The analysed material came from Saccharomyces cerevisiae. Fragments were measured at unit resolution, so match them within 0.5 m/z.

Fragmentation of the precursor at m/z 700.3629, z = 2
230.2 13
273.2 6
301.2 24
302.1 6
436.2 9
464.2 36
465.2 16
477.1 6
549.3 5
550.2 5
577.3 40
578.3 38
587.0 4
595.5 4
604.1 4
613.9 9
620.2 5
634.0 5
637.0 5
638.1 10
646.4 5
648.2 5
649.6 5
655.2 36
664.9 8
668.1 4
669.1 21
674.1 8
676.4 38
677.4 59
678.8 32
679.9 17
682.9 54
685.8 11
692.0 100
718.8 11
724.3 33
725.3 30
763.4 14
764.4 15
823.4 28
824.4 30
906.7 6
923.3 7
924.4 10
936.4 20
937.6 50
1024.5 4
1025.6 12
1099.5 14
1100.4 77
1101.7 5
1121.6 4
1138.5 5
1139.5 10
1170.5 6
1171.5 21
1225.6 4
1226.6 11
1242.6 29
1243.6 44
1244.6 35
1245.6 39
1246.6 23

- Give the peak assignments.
  a_1 273.2
b_1 301.2
a_2 436.2
b_2 464.2
y_4 477.1
a_3 549.3
b_3 577.3
y_5-NH3 620.2
b_4 676.4
y_6 724.3
b_5 763.4
y_7 823.4
b_6 923.3
y_8 936.4
b_7 1024.5
y_9 1099.5
b_8-NH3 1121.6
b_8 1138.5
b_9 1225.6

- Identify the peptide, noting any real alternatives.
  [TMT6plex]-AYLVSC[Carbamidomethyl]TNSR (confidence 99%)